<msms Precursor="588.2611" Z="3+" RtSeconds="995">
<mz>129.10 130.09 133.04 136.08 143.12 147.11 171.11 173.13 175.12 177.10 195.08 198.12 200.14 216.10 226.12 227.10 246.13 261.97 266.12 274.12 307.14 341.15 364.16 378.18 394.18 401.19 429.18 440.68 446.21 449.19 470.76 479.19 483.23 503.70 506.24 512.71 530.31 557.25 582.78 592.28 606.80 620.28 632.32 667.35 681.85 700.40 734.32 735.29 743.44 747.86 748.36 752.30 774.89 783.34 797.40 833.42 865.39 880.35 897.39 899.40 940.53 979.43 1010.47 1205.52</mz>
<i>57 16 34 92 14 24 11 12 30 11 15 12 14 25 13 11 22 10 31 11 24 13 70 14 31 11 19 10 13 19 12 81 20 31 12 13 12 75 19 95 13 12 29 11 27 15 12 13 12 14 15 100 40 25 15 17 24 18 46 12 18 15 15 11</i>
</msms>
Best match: YGAHQPENLC[+57.0215]LDGC[+57.0215]K picked at isotope +1
Estimated confidence: very likely
Alternatives: n/a
Modified residues: carbamidomethylation on C10 and carbamidomethylation on C14
Monoisotopic mass: 1760.7610 Da
Explained intensity: 63%
Organism: Homo sapiens
Neutral mass: 1761.761 Da (M+1 peak)
Interpreted peaks:
mz,ion
129.10,y1-H2O
130.09,y1-NH3
133.04,imm(C(cam))
136.08,imm(Y)
147.11,y1
198.12,int QP-CO
226.12,int QP
227.10,int PE
266.12,int HQ
274.12,b3-H2O
307.14,y2
341.15,int PEN
364.16,y3
394.18,int GAHQ
401.19,a4
429.18,b4
440.68,b8-NH3(2+)
449.19,b8(2+)
479.19,y4
557.25,b5
592.28,y5
752.30,y6
783.34,b7
865.39,y7
880.35,b8-NH3
897.39,b8
979.43,y8
1010.47,b9
1205.52,y10

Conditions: The sample analysed here came from Homo sapiens. The sample: material: extracellular vesicles from monocyte-derived macrophages. Digest: trypsin. The experiment used HCD for fragmentation.